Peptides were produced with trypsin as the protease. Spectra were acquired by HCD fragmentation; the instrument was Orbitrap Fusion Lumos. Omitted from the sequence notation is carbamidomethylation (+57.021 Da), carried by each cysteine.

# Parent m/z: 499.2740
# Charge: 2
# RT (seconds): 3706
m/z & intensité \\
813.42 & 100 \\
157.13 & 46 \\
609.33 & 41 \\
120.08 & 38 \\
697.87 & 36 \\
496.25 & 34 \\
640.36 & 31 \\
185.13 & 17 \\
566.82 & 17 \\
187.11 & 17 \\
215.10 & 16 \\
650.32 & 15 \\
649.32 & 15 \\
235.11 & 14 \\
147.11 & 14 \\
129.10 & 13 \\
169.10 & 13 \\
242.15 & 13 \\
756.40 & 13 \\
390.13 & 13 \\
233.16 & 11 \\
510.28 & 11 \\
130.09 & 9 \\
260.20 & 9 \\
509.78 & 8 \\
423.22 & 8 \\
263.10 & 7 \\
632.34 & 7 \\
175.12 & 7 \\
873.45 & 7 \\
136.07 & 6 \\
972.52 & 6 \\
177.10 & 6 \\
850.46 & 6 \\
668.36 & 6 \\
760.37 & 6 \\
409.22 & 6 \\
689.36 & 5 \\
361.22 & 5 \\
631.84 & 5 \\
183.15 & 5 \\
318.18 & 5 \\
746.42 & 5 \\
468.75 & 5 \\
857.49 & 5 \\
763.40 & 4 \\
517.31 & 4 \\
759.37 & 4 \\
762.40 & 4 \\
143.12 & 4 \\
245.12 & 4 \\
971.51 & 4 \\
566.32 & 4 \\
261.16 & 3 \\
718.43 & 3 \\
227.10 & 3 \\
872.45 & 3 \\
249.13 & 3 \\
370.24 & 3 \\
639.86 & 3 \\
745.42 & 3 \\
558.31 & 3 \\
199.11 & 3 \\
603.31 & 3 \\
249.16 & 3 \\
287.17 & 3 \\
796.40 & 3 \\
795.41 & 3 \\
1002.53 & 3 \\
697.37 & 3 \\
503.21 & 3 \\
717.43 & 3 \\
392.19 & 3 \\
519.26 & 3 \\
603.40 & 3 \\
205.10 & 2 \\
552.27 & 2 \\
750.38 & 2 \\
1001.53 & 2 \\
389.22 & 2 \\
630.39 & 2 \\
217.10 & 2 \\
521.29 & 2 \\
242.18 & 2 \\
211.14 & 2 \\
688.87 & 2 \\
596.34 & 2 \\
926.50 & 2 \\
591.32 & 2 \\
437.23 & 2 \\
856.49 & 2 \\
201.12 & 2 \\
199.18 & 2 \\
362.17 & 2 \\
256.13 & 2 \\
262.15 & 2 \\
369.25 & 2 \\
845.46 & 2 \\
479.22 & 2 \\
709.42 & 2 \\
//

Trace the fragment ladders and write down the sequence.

The neutral mass calculated from the precursor m/z 499.2740 and charge 2+ is 996.533 Da.

From a start of water plus a proton (19.018), the y ions read from the C-terminal end:
y1 175.12: +156.10 = R
y2 262.15: +87.03 = S
y3 409.22: +147.07 = F
y4 496.25: +87.03 = S
y5 609.33: +113.08 = L/I
y6 756.40: +147.07 = F
y7 813.42: +57.02 = G
y8 926.50: +113.08 = L/I
Between the last y ion and the whole peptide (MH+): 71.04 = A

Reading from the N-terminal end, the b series starts at a proton (1.007):
b2 185.13: +184.12 = a mass that would fit A + L/I
b3 242.15: +57.02 = G
b4 389.22: +147.07 = F

The match is ALGFLSFSR (calculated mass 996.539 Da). Telling L from I takes more than these masses.

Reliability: firm, 99%
Ion assignments: 813.42 y7; 157.13 a2; 609.33 y5; 120.08 imm(F); 496.25 y4; 185.13 b2; 235.11 int(SF); 242.15 b3; 756.40 y6; 233.16 int(FL-CO); 175.12 y1; 177.10 int(GF-CO); 409.22 y3; 361.22 a4; 318.18 int(LGF); 245.12 y2-NH3; 261.16 int(FL); 796.40 y7-NH3; 795.41 y7-H2O; 392.19 y3-NH3; 205.10 int(GF); 389.22 b4; 217.10 int(SF-H2O); 926.50 y8; 591.32 y5-H2O; 201.12 int(LS); 262.15 y2; 479.22 y4-NH3